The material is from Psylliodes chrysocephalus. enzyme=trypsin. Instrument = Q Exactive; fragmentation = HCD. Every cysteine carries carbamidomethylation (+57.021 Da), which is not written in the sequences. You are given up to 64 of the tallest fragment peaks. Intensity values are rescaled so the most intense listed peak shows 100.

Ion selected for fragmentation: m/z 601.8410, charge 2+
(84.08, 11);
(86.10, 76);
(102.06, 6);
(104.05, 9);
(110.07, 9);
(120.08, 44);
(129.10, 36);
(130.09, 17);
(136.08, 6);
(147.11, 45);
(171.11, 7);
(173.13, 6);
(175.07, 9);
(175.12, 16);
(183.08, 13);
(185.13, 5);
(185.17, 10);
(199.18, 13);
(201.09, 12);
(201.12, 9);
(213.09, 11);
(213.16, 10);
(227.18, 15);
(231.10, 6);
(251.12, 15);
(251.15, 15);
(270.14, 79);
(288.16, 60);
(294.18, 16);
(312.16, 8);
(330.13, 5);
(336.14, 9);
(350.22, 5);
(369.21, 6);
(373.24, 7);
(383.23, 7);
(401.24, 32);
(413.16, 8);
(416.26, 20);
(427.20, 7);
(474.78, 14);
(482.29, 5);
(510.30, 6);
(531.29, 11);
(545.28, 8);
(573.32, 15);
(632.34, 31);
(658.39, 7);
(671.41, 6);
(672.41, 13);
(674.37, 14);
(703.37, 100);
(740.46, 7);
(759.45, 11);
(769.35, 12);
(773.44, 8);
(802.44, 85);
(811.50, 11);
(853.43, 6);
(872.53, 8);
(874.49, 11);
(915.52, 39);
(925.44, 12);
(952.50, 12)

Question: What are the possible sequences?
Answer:
1. SSILVATDVAAR (0.99)

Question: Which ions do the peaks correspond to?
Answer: imm(L/I) at 86.10; int VA at 171.11; int SI-CO at 173.13; b2 at 175.07; y1 at 175.12; int LV-CO at 185.17; int IL-CO at 199.18; int SI at 201.12; int LV at 213.16; int IL at 227.18; b3-H2O at 270.14; b3 at 288.16; a4 at 373.24; b4-H2O at 383.23; b4 at 401.24; y4 at 416.26; y5 at 531.29; y6 at 632.34; y7 at 703.37; y8 at 802.44; y9 at 915.52

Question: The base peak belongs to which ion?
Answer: Peak m/z 703.37 -> y7: the last 7 residues (ATDVAAR), charge 1+.

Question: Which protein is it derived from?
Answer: RNA helicase (PSYICH_LOCUS13022, A0A9P0GH16), residues 435 to 446.